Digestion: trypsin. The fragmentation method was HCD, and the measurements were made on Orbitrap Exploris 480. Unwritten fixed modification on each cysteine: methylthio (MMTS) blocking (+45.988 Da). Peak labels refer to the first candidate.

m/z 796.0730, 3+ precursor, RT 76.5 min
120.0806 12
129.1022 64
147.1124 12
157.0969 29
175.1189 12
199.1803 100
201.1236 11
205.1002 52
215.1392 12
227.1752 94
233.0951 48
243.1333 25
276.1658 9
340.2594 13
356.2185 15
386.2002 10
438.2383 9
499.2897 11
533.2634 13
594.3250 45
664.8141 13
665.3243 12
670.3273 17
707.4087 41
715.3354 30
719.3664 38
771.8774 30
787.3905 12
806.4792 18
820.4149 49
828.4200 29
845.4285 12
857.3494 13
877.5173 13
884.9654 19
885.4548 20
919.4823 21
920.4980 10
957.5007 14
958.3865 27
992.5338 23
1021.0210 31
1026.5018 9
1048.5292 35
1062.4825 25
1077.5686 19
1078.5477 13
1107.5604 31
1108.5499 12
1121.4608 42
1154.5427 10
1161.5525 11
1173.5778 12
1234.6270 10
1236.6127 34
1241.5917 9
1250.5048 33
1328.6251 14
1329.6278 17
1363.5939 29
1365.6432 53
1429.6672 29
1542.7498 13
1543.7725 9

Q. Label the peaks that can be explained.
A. 175.1189 (y1) | 205.1002 (a2) | 233.0951 (b2) | 276.1658 (y2) | 386.2002 (internal LGSQ) | 533.2634 (y4) | 664.8141 (y11^2) | 670.3273 (y5) | 715.3354 (y12^2) | 771.8774 (y13^2) | 828.4200 (y14^2) | 884.9654 (y15^2) | 1021.0210 (y18^2) | 1026.5018 (y8) | 1077.5686 (y19^2) | 1154.5427 (y9) | 1241.5917 (y10) | 1328.6251 (y11) | 1329.6278 (y11 M+1) | 1429.6672 (y12) | 1542.7498 (y13)

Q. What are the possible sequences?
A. TMLGSQLLITSSQDQLHQETR
Confidence in the match: very high, 99%
Likely co-fragmented peptide: LLLEYTDSSYEEK (2+), giving 147.1124 (y1) | 227.1752 (b2) | 340.2594 (b3) | 857.3494 (y7) | 1121.4608 (y9) | 1250.5048 (y10) | 1363.5939 (y11)